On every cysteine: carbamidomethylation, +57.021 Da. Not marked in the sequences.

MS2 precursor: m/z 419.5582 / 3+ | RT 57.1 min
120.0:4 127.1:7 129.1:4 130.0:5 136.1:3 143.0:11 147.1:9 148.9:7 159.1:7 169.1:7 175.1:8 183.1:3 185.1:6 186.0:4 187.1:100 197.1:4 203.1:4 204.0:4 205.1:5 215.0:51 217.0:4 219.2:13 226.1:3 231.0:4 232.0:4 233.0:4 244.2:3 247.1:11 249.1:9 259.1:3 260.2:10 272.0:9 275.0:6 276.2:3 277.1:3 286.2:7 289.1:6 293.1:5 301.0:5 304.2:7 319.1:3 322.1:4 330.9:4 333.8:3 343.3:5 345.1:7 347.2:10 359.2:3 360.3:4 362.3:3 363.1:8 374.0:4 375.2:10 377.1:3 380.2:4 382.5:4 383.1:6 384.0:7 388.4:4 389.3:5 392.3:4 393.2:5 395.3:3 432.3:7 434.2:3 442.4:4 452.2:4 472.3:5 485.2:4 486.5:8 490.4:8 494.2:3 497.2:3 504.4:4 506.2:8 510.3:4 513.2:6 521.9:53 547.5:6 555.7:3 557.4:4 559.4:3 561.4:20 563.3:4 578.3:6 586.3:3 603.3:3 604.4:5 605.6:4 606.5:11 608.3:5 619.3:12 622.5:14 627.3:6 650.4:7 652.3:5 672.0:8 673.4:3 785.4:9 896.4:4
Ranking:
1. TLASVGTHDLDK (prob. 99%)
PTMs: none; Molecular formula: C53H89N15O20; Calculated monoisotopic mass: 1255.6408 Da; Cleavages seen: 6 of 11; Precursor neutral mass: 1255.653 Da
Identified fragments:
mz,ion
147.1,y1
375.2,y3
627.3,y5
785.4,y7
521.9,y10^2
215.0,b2
286.2,b3
472.3,b5
197.1,b2-H2O
187.1,a2

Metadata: Sampled organism(s): Leishmania donovani. Sample details: strain: HU3; material: promastigote cells; time: mid-logarithmic growth phase; medium: RPMI with 10% fetal bovine serum and hemin. Digested with trypsin. The data come from LTQ Orbitrap Velos. Fragment m/z values are accurate only to about 0.5.